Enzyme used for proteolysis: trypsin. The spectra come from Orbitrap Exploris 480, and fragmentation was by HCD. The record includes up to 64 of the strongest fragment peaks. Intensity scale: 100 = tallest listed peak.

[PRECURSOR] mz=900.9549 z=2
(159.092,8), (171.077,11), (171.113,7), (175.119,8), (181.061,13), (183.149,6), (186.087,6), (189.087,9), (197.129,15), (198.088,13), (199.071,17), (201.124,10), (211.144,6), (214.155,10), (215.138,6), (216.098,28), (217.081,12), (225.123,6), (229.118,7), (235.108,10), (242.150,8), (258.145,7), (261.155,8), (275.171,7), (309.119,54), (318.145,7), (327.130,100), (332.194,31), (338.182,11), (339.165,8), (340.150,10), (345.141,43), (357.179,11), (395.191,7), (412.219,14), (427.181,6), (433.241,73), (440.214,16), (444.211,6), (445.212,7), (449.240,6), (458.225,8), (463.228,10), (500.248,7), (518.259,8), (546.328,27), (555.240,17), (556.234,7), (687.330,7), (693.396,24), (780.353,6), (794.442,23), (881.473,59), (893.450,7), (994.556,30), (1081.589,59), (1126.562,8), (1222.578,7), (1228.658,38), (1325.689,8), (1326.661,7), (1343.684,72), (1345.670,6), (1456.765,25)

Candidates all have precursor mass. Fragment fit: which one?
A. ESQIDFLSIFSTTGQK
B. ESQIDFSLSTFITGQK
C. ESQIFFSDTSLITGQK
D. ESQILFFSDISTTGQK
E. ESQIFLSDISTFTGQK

B (ESQIDFSLSTFITGQK).

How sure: high
What each peak is: {"b3-H2O": 327.130, "y4": 433.241, "y12": 1343.684, "y8": 881.473, "y10": 1081.589, "b3": 345.141, "y11": 1228.658, "y3": 332.194, "y9": 994.556, "SQ internal": 216.098, "y5": 546.328, "y13": 1456.765, "y6": 693.396, "y7": 794.442, "b5-H2O": 555.240, "b2-H2O": 199.071, "b4-H2O": 440.214, "IT-H2O internal": 197.129, "SQ-H2O internal": 198.088, "b2": 217.081, "QID internal": 357.179, "FS internal": 235.108, "QI-CO internal": 214.155, "SL internal": 201.124, "a2": 189.087, "QI internal": 242.150, "b4": 458.225, "ID internal": 229.118, "y2": 275.171, "y2-NH3": 258.145, "y12-NH3": 1326.661, "SQID internal": 444.211, "GQ internal": 186.087, "LSTF internal": 449.240, "IT internal": 215.138}